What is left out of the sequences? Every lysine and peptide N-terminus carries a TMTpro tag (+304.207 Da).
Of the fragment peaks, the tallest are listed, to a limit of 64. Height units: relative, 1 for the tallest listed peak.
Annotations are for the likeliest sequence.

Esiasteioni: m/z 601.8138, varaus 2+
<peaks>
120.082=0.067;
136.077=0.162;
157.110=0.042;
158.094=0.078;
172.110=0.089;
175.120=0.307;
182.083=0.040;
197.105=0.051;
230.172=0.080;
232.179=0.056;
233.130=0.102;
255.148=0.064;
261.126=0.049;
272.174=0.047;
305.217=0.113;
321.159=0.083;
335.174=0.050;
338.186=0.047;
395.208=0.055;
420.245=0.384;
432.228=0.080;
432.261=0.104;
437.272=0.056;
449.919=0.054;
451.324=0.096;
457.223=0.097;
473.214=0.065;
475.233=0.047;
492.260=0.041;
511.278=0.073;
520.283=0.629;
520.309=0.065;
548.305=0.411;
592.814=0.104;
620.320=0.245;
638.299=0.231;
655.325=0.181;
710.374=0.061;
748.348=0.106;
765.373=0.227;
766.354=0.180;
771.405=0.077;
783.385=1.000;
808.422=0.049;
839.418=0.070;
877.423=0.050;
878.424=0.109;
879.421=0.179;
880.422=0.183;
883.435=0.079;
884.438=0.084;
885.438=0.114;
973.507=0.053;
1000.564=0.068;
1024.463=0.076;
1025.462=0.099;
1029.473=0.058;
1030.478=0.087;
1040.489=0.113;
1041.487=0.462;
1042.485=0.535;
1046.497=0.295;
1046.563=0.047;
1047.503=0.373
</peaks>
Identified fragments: immonium Y 136.077 | y1 182.083 | tag ion 305.217 | y2-NH3 321.159 | y2 338.186 | y3 395.208 | b1 420.245 | b6++ 511.278 | a2 520.309 | b2 548.305 | prec-H2O++ 592.814 | y5-NH3 638.299 | y5 655.325 | y6-NH3 766.354 | y6 783.385 | b4 808.422
Peptide candidates:
1. DQPYGRY, probability 99%
Intensity explained: 34%; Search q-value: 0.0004; Species: Mus musculus; Precursor neutral mass: 1201.613 Da; Order taken from the database: P3-Y4

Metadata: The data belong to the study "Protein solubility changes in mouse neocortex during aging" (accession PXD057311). The material is from Mus musculus. Sample details: run type: fraction series; material: neocortex; fraction: basic pH fraction 42. The digestion used trypsin. Measured on Orbitrap Exploris 480 (HCD).